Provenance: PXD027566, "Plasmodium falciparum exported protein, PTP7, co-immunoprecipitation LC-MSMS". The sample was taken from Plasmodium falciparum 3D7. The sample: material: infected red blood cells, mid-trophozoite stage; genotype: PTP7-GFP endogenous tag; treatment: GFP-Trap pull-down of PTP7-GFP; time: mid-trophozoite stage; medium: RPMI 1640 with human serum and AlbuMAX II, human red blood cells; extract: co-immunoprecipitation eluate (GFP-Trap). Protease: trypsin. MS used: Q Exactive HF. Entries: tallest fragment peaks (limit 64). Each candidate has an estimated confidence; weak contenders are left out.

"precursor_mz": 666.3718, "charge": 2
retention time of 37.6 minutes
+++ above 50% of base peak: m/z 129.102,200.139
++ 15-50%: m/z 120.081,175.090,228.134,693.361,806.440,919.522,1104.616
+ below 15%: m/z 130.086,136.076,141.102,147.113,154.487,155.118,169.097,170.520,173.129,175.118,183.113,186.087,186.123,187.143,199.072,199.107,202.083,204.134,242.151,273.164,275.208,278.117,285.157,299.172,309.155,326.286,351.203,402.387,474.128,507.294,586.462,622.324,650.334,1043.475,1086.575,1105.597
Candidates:
1. NIGQLIADTMKK, probability 99%
PTMs: none
Theoretical neutral mass: 1330.7279 Da
Mass error: +0.9 ppm
Intensity explained: 63%
Bond coverage: 9 of 11
Residues whose order the peaks leave open: N1-I2, T9-M10
Fragment assignments:
| m/z | ion |
|---|---|
| 147.113 | y(1) |
| 275.208 | y(2) |
| 507.294 | y(4) |
| 622.324 | y(5) |
| 693.361 | y(6) |
| 806.440 | y(7) |
| 919.522 | y(8) |
| 1104.616 | y(10) |
| 228.134 | b(2) |
| 285.157 | b(3) |
| 129.102 | y(1)-H2O |
| 130.086 | y(1)-NH3 |
| 200.139 | a(2) |
| 186.087 | GQ internal |
| 242.151 | QL internal |
| 299.172 | IGQ internal |